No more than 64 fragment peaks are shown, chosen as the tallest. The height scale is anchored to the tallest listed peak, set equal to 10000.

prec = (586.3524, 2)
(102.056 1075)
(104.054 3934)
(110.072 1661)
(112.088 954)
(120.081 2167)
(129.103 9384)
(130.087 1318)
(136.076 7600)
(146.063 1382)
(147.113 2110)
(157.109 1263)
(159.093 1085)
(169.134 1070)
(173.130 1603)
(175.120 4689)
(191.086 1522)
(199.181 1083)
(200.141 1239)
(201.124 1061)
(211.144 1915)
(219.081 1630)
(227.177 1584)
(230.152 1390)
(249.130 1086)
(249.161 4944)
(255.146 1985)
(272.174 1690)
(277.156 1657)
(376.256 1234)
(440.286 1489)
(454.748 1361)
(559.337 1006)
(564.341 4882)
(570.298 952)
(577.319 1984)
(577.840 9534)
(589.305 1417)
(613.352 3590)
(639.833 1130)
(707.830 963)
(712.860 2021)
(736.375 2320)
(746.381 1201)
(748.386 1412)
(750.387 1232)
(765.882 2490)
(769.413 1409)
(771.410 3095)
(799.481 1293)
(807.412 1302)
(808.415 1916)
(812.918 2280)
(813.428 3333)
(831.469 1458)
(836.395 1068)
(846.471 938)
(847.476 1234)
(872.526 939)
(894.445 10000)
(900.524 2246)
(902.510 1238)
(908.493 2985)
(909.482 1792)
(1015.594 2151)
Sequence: RLGPYLVTPR
ID confidence: confident, 98%
Alternative assignments: none found
Theoretical neutral mass: 1170.6873 Da | Bonds covered: 5 of 9 | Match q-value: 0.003 | From protein: Cobalt-precorrin-3B C(17)-methyltransferase (DEACI_2577, A0A8S0XC25) | Location: 216-225 | Observed mass: 1170.690 Da
Peak labels: 112.088: Imm-R-NH3, 136.076: Imm-Y, 157.109: y1-H2O, 175.120: y1, 255.146: y2-NH3, 272.174: y2, 570.298: b5-NH3, 577.840: p-NH3++, 799.481: b7, 900.524: b8, 902.510: y8, 1015.594: y9
Likely interfering peptide: YLSAFNAQTR [z=2] - 277.156: b2, 589.305: y5, 736.375: y6, 807.412: y7, 894.445: y8

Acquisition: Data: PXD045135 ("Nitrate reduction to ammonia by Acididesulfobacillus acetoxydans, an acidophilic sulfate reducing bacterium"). Organism of origin: Acididesulfobacillus acetoxydans. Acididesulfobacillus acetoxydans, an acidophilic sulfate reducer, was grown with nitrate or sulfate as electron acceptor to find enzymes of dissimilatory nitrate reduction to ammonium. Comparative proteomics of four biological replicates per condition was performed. Enzyme: trypsin. Mass spectrometer Orbitrap Exploris 480, fragmentation HCD.